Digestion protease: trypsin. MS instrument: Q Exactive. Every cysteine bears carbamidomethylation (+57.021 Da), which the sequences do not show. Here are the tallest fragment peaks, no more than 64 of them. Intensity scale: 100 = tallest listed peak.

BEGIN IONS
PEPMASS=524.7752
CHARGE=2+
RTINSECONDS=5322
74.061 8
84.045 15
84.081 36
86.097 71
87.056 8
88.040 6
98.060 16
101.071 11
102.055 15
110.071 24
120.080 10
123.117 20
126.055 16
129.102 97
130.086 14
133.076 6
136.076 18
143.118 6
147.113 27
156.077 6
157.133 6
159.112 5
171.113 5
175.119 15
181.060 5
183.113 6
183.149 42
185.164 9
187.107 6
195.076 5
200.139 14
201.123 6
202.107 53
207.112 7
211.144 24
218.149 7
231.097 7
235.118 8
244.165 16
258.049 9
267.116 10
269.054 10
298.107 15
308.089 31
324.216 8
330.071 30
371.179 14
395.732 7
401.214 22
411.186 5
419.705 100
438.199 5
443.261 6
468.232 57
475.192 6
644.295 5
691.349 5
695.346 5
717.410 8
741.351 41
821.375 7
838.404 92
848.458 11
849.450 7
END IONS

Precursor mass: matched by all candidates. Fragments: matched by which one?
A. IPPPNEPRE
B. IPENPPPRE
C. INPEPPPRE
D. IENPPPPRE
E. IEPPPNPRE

Answer: A (IPPPNEPRE). Matched ions (b and y): 8 for A, 5 for B, 2 for C, 2 for D and 2 for E.

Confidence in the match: very high
Assignments: Imm-E-18 (84.045); Imm-L/I (86.097); Imm-N (87.056); Imm-E (102.055); a2 (183.149); b2 (211.144); y6^2 (371.179); y3 (401.214); y7^2 (419.705); internal PPNE (438.199); y8^2 (468.232); y5 (644.295); internal PPNEPR (691.349); y6 (741.351); y7-17 (821.375); y7 (838.404)